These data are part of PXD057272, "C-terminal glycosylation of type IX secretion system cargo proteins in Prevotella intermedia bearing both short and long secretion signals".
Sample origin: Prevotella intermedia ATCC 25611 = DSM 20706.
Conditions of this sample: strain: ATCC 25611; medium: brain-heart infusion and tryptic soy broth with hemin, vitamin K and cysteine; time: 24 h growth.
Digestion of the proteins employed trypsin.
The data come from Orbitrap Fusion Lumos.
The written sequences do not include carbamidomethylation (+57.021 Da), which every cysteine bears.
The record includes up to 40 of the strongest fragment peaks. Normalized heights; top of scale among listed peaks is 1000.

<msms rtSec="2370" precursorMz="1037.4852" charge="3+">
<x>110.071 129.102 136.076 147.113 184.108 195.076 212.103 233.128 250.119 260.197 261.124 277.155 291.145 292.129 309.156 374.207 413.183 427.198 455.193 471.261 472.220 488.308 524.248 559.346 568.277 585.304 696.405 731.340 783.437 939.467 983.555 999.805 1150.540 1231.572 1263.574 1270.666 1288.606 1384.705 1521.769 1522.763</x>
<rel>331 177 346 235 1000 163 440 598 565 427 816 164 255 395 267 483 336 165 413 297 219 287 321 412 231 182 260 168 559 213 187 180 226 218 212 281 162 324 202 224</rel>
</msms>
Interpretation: NPPYLYAM[Oxidation]SYNQMHNSEATVSHALDIK
Match confidence: 65%
Competing matches: NPPYLYAMSYNQM[Oxidation]HNSEATVSHALDIK - 35%
The doubt is over which residue is modified.
Fragment ions (first sequence): 110.071 = H immonium, 129.102 = y1-H2O, 136.076 = Y immonium, 147.113 = y1, 184.108 = a2, 195.076 = b2-NH3, 212.103 = b2, 233.128 = int. PY-CO, 260.197 = y2, 261.124 = int. PY, 277.155 = int. YL, 291.145 = b3-H2O, 292.129 = b3-NH3, 309.156 = b3, 374.207 = int. PYL, 455.193 = b4-NH3, 471.261 = int. PPYL, 472.220 = b4, 488.308 = y4, 559.346 = y5, 568.277 = b5-NH3, 585.304 = b5, 696.405 = y6, 731.340 = b6-NH3, 783.437 = y7, 983.555 = y9, 1231.572 = y22-CH4SO^2, 1263.574 = y22^2, 1270.666 = y12, 1384.705 = y13, 1521.769 = y14, 1522.763 = y14 isotope